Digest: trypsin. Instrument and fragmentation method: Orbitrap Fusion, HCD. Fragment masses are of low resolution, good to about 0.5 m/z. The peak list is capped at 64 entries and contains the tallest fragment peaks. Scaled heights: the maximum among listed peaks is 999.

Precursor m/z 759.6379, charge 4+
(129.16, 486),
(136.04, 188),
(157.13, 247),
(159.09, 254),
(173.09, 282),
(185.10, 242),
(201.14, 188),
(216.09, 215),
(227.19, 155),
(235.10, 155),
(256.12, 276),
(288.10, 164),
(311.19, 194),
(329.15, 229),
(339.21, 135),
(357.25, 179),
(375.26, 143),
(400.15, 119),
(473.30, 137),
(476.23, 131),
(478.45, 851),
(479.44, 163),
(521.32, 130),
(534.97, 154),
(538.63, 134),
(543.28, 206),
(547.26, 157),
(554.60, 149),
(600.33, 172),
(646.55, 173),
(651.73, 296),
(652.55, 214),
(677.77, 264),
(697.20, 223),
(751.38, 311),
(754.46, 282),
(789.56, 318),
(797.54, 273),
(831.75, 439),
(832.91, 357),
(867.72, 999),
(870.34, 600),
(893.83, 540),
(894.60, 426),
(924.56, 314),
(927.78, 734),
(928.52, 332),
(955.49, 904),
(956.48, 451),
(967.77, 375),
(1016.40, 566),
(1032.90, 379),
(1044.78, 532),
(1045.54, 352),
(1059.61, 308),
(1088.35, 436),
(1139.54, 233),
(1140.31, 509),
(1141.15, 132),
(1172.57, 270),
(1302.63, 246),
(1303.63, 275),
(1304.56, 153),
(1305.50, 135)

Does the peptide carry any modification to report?
No, none to report.

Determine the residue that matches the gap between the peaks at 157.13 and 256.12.
The difference is 98.99, which corresponds to valine (V), residue mass 99.07.

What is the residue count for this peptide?
It contains 29 residues.

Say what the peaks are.
y5 = 600.33, y8 = 955.49, y8^2 = 478.45, y9^2 = 534.97, y13^2 = 789.56, y17^2 = 967.77, y18^2 = 1016.40, y18^3 = 677.77, y19^2 = 1044.78, y20^2 = 1088.35, y21^2 = 1139.54, y23^3 = 831.75, y24^3 = 870.34, y25^3 = 893.83, y26^3 = 927.78, b2 = 157.13, b3 = 256.12, b4 = 357.25, b6 = 543.28, b4-18 = 339.21, b13-17 = 1172.57, a2 = 129.16, a4 = 329.15, b14^2 or y11^2 = 651.73, y15^2 or b18^2 = 867.72, y11 or b14 = 1302.63, y8 M+1 = 956.48

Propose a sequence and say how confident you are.
#1 VGVTADSQCSGPSLGVFKPHIPEEQISPR (confidence 0.99)

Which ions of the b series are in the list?
b2, b3, b4 and b6.